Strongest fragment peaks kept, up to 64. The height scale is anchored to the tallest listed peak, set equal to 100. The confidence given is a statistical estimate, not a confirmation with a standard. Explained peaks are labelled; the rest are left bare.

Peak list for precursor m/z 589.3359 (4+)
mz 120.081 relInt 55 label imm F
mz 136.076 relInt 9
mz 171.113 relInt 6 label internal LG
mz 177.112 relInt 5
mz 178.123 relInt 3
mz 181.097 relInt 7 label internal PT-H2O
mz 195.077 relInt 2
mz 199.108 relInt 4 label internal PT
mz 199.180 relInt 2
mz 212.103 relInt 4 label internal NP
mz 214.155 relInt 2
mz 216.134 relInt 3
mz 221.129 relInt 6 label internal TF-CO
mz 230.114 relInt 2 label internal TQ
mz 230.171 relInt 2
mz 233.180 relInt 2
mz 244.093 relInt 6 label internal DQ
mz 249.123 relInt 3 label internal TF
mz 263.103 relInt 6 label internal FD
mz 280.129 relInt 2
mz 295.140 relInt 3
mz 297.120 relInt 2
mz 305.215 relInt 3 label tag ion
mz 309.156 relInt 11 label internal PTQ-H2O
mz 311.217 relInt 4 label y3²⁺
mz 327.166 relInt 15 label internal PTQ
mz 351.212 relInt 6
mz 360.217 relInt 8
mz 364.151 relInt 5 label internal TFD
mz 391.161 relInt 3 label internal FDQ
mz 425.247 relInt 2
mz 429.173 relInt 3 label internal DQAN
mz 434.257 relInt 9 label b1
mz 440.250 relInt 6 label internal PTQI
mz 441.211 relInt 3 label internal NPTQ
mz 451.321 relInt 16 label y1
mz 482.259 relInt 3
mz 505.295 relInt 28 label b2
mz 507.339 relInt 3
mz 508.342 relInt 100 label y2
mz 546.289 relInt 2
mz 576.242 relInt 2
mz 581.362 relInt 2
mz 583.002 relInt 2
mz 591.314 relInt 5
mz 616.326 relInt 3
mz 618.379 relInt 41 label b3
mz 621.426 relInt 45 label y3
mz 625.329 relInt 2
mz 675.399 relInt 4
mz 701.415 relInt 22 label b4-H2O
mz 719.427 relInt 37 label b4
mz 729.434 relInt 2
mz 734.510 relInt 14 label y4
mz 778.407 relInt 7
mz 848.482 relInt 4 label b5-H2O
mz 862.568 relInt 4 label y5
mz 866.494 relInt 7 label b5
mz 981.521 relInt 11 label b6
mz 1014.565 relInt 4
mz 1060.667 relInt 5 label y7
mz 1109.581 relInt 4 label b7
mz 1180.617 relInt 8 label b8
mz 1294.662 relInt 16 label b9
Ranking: {"[TMTpro]-EALTFDQANPTQILGK[TMTpro]": 0.99}
Modified residues: a TMTpro tag on the N-terminus and a TMTpro tag on K16; Explained intensity: 84%; Protein match: Phospholipase A-2-activating protein (Plaa, P27612); Taxon: Mus musculus; Order not fixed by the main ion series: P10-T11

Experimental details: Sample species: Mus musculus. Digestion was done with trypsin. Fragmentation was done with HCD.